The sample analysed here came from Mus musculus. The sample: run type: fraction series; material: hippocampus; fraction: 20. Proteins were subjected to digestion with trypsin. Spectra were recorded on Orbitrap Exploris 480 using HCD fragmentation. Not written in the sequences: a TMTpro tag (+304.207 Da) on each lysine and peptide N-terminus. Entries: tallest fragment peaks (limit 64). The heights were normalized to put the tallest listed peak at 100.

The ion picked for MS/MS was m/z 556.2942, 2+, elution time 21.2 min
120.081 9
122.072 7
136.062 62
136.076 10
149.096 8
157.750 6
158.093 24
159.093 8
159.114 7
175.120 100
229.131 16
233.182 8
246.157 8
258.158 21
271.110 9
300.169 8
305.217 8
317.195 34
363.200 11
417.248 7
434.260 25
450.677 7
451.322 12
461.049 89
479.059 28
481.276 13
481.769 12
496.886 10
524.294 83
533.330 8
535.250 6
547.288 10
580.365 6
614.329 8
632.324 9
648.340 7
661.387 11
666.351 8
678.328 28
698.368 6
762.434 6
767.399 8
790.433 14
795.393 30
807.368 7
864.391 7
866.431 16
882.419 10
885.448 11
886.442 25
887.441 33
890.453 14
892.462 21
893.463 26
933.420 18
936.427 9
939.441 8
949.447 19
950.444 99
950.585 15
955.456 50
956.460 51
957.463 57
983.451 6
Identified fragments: 175.120 (y_1 +R); 246.157 (y_2 +A); 317.195 (y_3 +A); 547.288 (y_5 +TE); 678.328 (y_6 +M); 434.260 (b_1 +E); 666.351 (b_3 +MT); 795.393 (b_4 +E); 866.431 (b_5 +A); 158.093 (y_1-NH3); 229.131 (y_2-NH3); 300.169 (y_3-NH3); 648.340 (b_3-H2O); 767.399 (a_4); 305.217 (intact tag)
Suggested sequence: EMTEAAR
Confidence: 99%
PTMs: only the fixed ones
Formula: C39[13C]7H79N11[15N]2O16S
Mass error: +6.7 ppm
Matched intensity: 25%
Bonds covered: 6 of 6
From protein: Activating signal cointegrator 1 complex subunit 3 (Ascc3, E9PZJ8)
Location: 237-243
Organism: Mus musculus
Neutral mass: 1110.574 Da
Order taken from the database: none